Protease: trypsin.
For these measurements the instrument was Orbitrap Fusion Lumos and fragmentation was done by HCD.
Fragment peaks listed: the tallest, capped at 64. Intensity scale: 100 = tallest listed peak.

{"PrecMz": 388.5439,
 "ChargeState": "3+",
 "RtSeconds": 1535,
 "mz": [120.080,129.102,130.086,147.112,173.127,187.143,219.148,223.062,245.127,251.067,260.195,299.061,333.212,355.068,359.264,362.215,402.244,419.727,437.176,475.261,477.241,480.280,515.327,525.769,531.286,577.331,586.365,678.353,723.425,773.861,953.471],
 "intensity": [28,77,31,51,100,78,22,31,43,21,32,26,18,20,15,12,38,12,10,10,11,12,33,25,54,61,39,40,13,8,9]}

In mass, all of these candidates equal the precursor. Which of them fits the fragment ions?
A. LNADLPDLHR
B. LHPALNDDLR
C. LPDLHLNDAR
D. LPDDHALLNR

D, namely LPDDHALLNR. Count the b and y ions that match: 1 for A, 1 for B, 4 for C and 9 for D.

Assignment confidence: 99%
Annotation: 402.244 is y3 +LNR, 515.327 is y4 +L, 586.365 is y5 +A, 723.425 is y6 +H, 362.215 is y6^2, 419.727 is y7^2 +D, 953.471 is y8 +D, 477.241 is y8^2, 525.769 is y9^2 +P